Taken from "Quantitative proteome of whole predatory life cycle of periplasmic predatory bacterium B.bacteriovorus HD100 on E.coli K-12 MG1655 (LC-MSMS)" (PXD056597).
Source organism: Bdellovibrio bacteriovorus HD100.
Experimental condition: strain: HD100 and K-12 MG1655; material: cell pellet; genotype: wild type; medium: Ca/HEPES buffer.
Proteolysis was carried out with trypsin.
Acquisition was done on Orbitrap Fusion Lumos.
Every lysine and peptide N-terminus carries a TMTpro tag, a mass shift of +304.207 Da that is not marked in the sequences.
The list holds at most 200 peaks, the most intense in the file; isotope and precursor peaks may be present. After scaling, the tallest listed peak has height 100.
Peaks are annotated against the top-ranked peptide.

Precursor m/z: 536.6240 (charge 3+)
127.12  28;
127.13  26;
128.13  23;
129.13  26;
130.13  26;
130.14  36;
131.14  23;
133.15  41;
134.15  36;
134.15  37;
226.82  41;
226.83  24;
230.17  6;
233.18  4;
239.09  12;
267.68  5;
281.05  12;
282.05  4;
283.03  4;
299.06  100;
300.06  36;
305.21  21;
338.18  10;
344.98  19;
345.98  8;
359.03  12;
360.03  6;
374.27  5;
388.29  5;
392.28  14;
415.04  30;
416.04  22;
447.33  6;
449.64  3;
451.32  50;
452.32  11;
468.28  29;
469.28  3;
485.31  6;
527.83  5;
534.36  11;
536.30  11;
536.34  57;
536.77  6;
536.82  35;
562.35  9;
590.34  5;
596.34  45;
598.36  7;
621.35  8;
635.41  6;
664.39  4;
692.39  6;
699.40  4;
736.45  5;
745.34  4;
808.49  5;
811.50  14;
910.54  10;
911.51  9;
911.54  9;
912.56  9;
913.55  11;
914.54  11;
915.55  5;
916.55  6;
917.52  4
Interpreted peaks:
* 451.32 = y1
* 598.36 = y2
* 699.40 = y3
* 338.18 = y6 3+
* 468.28 = b1
* 596.34 = b2
* 534.36 = y2-CH4SO
* 635.41 = y3-CH4SO
* 305.21 = whole tag
* 127.12 = reporter ion
* 127.13 = reporter ion
* 128.13 = reporter ion
* 129.13 = reporter ion
* 130.13 = reporter ion
* 130.14 = reporter ion
* 131.14 = reporter ion
* 133.15 = reporter ion
* 134.15 = reporter ion
* 134.15 = reporter ion
* 452.32 = y1 isotope
* 469.28 = b1 isotope
What it could be:
  YQPSETM(+15.99)K (confidence 98%)
Modified residues: oxidation on M7; Bond coverage: 5 of 7; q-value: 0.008; From protein: Peptidoglycan glycosyltransferase RodA (rodA, Q6MKD8); Species: Bdellovibrio bacteriovorus; Observed mass: 1606.850 Da; Order not shown by the fragments: P3-E5